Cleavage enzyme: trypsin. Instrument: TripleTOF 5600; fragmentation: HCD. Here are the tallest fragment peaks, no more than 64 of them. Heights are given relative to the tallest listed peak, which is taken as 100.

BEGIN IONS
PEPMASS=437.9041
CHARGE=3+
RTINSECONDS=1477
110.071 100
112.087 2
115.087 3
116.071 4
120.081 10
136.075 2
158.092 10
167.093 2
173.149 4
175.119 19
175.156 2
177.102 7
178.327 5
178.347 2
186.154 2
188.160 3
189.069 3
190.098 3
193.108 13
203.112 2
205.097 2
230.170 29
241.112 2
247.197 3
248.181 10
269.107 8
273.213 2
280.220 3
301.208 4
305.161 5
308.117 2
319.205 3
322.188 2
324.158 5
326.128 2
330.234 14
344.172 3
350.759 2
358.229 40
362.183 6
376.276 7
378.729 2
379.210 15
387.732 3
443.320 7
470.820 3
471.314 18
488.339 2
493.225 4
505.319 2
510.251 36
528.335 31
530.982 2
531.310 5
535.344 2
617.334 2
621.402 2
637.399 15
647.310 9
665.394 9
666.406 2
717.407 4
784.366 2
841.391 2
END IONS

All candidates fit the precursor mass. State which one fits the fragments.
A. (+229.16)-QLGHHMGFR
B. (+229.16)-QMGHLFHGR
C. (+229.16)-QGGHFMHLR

(+229.16)-QLGHHMGFR, choice A.

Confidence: near certain, 99%
Interpreted peaks: imm H 110.071; imm R-NH3 112.087; imm F 120.081; y1-NH3 158.092; y1 175.119; GF-CO internal 177.102; MG internal 189.069; GF internal 205.097; intact tag 230.170; HM-CO internal 241.112; HM internal 269.107; y2-NH3 305.161; y2 322.188; y5(2+) 324.158; HMG internal 326.128; a1 330.234; b1 358.229; y3-NH3 362.183; y3 379.210; a2 443.320; b2 471.314; y4-NH3 493.225; y4 510.251; b3 528.335; a4 637.399; y5 647.310; b4 665.394; y6 784.366; y7 841.391